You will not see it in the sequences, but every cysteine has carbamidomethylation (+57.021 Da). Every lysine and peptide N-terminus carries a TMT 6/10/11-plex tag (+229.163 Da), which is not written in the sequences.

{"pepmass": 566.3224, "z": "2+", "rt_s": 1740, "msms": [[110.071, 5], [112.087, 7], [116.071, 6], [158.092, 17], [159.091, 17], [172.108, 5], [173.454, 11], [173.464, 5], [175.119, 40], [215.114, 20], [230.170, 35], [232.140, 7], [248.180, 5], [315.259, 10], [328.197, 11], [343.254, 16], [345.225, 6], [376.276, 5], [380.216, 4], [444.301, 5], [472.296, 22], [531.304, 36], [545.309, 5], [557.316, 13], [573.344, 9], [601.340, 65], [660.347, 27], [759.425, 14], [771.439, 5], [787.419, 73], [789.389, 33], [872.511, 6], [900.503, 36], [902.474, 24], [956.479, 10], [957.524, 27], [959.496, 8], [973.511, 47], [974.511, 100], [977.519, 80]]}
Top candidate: LEEWLGR, highly likely, 95%
Chemical formula: C49[13C]4H83N12[15N]O14; Calculated monoisotopic mass: 1130.6287 Da; Bond coverage: 6 of 6; Precursor neutral mass: 1130.630 Da; Order not shown by the fragments: none
Labelled peaks: 112.087 (imm. R-17), 158.092 (y1-17), 159.091 (imm. W), 175.119 (y1), 215.114 (y2-17), 230.170 (intact tag), 232.140 (y2), 315.259 (a1), 328.197 (y3-17), 343.254 (b1), 345.225 (y3), 444.301 (a2), 472.296 (b2), 531.304 (y4), 557.316 (prec-18^2+), 573.344 (a3), 601.340 (b3), 660.347 (y5), 759.425 (a4), 787.419 (b4), 789.389 (y6), 872.511 (a5), 900.503 (b5), 957.524 (b6)

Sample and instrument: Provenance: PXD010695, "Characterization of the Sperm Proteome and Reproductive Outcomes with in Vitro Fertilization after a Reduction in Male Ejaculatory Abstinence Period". Sample species: Homo sapiens. The study asks why semen from a short ejaculatory abstinence gives better sperm quality and IVF outcomes. Normal men gave a semen sample after 3–7 days of abstinence and a second one after 1–3 hours, and sperm proteomes and protein lysine modifications were compared between the two abstinence periods. Recorded for this sample: material: sperm from semen; clinical group: normal. Proteolytic enzyme: trypsin. MS2 spectra: HCD, acquired on Orbitrap Fusion.